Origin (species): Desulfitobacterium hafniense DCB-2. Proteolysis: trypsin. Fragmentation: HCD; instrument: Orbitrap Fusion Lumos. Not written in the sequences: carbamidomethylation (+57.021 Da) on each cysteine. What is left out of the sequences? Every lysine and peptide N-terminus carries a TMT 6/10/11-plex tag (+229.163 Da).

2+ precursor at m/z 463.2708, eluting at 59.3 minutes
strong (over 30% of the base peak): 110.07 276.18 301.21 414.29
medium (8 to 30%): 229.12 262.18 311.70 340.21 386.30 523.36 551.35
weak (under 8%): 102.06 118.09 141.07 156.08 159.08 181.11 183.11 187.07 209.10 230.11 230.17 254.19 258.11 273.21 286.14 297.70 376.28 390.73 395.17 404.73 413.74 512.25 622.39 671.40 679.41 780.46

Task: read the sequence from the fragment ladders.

The precursor sits at m/z 463.2708 with charge 2+, so the neutral mass is 924.527 Da.

b series, read from the N-terminus, beginning at a proton (1.007):
b1 301.21: +300.20 = A with the terminal +229.16
b2 414.29: +113.08 = L/I
b3 551.35: +137.06 = H
b4 622.39: +71.04 = A
b5 679.41: +57.02 = G
How far from the last b ion to MH+ minus water? 228.11 = possibly D + L/I, or E + V (order not shown)

Putting the steps together: ALHAG{228.11}. This is not a full sequence. Read L as L or I.

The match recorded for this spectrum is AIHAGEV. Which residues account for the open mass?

EV weighs 228.111, for the gap of 228.11.
Its calculated mass is 924.523 Da, and the precursor gives 924.527.

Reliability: 0.99
Assigned peaks: imm E = 102.06 | imm H = 110.07 | y1 = 118.09 | internal-GE-CO = 159.08 | internal-HA-CO = 181.11 | internal-GE = 187.07 | internal-HA = 209.10 | y2-H2O = 229.12 | tag ion = 230.17 | internal-AGE = 258.11 | a1 = 273.21 | y3-H2O = 286.14 | b1 = 301.21 | b4^2 = 311.70 | b5^2 = 340.21 | a2 = 386.30 | internal-HAGE = 395.17 | b6^2 = 404.73 | b2 = 414.29 | y5 = 512.25 | a3 = 523.36 | b3 = 551.35 | b4 = 622.39 | b5 = 679.41